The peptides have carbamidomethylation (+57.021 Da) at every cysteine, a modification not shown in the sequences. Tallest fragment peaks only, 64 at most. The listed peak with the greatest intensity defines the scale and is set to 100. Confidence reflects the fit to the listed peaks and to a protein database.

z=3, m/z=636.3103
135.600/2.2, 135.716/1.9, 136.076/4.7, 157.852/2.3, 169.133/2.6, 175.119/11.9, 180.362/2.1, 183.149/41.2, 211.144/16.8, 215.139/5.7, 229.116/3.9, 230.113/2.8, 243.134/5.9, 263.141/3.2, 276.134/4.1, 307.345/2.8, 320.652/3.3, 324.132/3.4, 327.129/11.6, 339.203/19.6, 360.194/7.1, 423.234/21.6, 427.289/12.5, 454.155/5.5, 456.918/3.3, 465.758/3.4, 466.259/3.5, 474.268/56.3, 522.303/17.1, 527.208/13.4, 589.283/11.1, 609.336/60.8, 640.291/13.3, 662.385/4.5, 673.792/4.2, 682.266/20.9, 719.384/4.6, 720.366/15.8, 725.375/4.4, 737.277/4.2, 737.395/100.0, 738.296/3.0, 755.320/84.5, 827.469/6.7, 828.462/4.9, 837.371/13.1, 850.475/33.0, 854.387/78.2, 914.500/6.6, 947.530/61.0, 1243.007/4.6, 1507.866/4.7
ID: [+42.0106]-M[+15.9949]ENAELDVPIQSVFTR (probable, 90%)
Modified residues: acetylation on the N-terminus and oxidation on M1
Molecular formula: C82H131N21O29S
Error: -2.7 ppm
Backbone bonds with an ion: 7 of 15
From protein: Thrombospondin-1 (THBS1, P07996)
Protein positions: 174-189
Species: Homo sapiens
What each peak is: 175.119 y1 | 423.234 y3 | 522.303 y4 | 609.336 y5 | 737.395 y6 | 850.475 y7 | 947.530 y8 | 474.268 y8^2 | 719.384 y6-H2O | 720.366 y6-NH3 | 360.194 y6-H2O^2 | 465.758 y8-NH3^2 | 183.149 internal PI-CO | 211.144 internal PI | 215.139 internal EL-CO | 229.116 internal LD | 243.134 internal EL | 339.203 internal PIQ | 466.259 y8-NH3^2 isotope

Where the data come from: Species of origin: Homo sapiens. Sample details: strain: OVCAR433; material: exosomes from cell culture; health: epithelial ovarian cancer; method: Q Exactive LC-MS/MS. Digestion of the proteins employed trypsin. Acquired with HCD fragmentation.